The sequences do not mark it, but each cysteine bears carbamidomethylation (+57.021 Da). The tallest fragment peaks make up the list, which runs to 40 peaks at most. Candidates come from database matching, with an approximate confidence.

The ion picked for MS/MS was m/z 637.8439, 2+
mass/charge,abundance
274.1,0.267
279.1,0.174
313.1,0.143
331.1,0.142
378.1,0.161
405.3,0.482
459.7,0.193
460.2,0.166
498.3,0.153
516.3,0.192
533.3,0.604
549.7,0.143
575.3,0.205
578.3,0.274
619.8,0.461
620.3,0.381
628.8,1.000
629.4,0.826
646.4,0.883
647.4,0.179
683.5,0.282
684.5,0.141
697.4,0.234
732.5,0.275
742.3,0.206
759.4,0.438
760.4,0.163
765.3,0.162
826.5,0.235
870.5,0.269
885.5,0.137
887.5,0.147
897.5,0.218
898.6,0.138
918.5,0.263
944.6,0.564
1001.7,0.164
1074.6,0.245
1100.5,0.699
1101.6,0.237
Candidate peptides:
  GTTAGQIIQMVR	firm, 99%
Modifications: none
Calculated mass: 1273.6813 Da
Precursor mass error: -6.3 ppm
Share of listed intensity explained: 57%
Bond coverage: 8 of 11
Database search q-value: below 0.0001
Protein's organism: Prymnesium parvum
Peak labels:
274.1: y2
313.1: b4-H2O
331.1: b4
405.3: y3
498.3: b6-H2O
516.3: b6 or y4-NH3
533.3: y4
628.8: p-H2O(2+)
646.4: y5
647.4: y5 isotope
742.3: b8
759.4: y6
760.4: y6 isotope
870.5: b9
887.5: y7
944.6: y8
1001.7: b10
1100.5: b11
1101.6: b11 isotope

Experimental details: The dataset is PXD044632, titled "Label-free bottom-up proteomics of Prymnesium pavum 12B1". The sample originates from Prymnesium parvum. Sample details: strain: 12B1; material: lyophilized cell pellet; extract: tryptic peptides (urea/SDS lysate). The peptides result from digestion with trypsin. Instrument: Orbitrap Fusion (fragmentation by CID). The fragment scans are low resolution (about ±0.5 m/z).